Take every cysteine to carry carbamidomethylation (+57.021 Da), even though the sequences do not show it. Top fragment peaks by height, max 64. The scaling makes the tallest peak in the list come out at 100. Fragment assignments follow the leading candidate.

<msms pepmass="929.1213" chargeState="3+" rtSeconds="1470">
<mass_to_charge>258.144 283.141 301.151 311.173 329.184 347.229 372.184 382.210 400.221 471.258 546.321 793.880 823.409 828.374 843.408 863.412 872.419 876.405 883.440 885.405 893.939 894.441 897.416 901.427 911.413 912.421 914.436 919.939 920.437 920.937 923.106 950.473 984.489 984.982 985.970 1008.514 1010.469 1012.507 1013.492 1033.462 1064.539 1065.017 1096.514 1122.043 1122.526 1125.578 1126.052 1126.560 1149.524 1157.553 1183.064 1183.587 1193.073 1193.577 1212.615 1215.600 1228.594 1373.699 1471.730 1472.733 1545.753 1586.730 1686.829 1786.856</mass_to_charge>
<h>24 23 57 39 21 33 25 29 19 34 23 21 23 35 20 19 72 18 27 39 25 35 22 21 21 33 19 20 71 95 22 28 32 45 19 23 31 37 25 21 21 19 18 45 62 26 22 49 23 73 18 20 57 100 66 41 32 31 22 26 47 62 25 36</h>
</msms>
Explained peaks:
546.321,y5
1012.507,y9
1125.578,y10 +L
1212.615,y11 +S
1471.730,y13 +CV
1586.730,y14 +D
793.880,y14++
843.408,y15++ +V
1786.856,y16 +T
893.939,y16++
950.473,y17++ +I
1064.539,y19++ +NN
1122.043,y20++ +D
1157.553,y21++ +A
1193.073,y22++ +A
1228.594,y23++ +A
258.144,b3 +VAS
329.184,b4 +A
400.221,b5 +A
471.258,b6 +A
885.405,b10
311.173,b4-H2O
382.210,b5-H2O
923.106,prec-NH3+++
301.151,ASAA internal
894.441,y16++ M+1
1193.577,y22++ M+1
1472.733,y13 M+1
Candidates, best first: {"VASAAAADNNITVDCVSLEEAHSQLAK via the M+1 peak": "very likely, 90%"}
Modifications: only the fixed ones; Bond coverage: 15 of 26; Precursor neutral mass: 2784.342 Da (M+1 peak)

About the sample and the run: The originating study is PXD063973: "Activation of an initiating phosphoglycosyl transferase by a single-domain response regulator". The material is from Myxococcus xanthus DK 1622. Sample conditions: strain: DK1622 background; material: cells. Enzyme: trypsin. Acquisition: HCD on Orbitrap Exploris 480.